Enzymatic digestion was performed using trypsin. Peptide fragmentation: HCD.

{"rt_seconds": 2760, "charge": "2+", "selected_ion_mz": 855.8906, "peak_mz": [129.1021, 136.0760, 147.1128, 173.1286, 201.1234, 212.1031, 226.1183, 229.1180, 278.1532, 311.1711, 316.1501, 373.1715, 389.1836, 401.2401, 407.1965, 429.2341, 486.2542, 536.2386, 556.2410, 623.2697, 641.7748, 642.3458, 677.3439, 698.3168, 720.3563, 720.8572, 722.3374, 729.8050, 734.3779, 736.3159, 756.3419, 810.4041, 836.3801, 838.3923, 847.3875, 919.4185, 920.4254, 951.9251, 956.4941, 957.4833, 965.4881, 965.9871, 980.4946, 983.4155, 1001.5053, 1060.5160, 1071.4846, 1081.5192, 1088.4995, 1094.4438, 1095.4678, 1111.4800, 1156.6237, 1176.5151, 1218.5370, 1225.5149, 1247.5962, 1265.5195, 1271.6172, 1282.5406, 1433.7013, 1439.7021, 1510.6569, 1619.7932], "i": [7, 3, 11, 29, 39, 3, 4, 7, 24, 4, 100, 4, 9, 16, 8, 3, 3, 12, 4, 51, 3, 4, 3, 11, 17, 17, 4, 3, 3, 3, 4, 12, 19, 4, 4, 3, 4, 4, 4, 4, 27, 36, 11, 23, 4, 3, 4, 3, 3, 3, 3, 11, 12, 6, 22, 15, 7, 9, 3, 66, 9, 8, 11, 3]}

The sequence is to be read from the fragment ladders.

In neutral form, the 2+ precursor at m/z 855.8906 has a mass of 1709.767 Da.

Stepping through the y ions from the C-terminus, beginning from water plus a proton (19.018):
y1 147.1128: +128.0950 = K
y2 278.1532: +131.0404 = M
y3 407.1965: +129.0433 = E
y4 536.2386: +129.0421 = E
y5 623.2697: +87.0311 = S
y6 722.3374: +99.0677 = V
y7 836.3801: +114.0427 = N
y8 983.4155: +147.0354 = M(+15.99)
y9 1111.4800: +128.0645 = Q
y10 1225.5149: +114.0349 = N
y11 1282.5406: +57.0257 = G
y13 1510.6569: +228.1163 = a gap consistent with D + L/I, or E + V
Step from the final y ion to the whole peptide (MH+): 200.12 = a gap consistent with L/I + S, or T + V

The b series is read from the N-terminus and starts from a proton (1.007):
b2 201.1234: +200.1161 = a gap consistent with L/I + S, or T + V
b3 316.1501: +115.0267 = D
b4 429.2341: +113.0840 = L/I
b5 486.2542: +57.0201 = G
b(n) 1088.4995: +602.2453 = a gap (residues unknown)

Result: (200.1161 Da)DLGNQM(ox)NVSEEMK, incomplete where a mass is shown. Leu and Ile weigh the same, so both are written L.

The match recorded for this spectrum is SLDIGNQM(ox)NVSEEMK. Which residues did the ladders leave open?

SL accounts for the 200.1161 gap (calc. 200.116).
The whole peptide comes to 1709.760 Da, against 1709.767 measured.

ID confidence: high, 99%
Assigned peaks:
mz,ion
147.1128,y1
278.1532,y2
407.1965,y3
536.2386,y4
623.2697,y5
722.3374,y6
836.3801,y7
983.4155,y8
1111.4800,y9
556.2410,y9^2
1225.5149,y10
1282.5406,y11
641.7748,y11^2
698.3168,y12^2
1510.6569,y13
201.1234,b2
316.1501,b3
429.2341,b4
486.2542,b5
1088.4995,b10
129.1021,y1-H2O
389.1836,y3-H2O
919.4185,y8-CH4SO
1094.4438,y9-NH3
1218.5370,y11-CH4SO
1265.5195,y11-NH3
1071.4846,b10-NH3
173.1286,a2
401.2401,a4
1060.5160,a10
229.1180,int. LD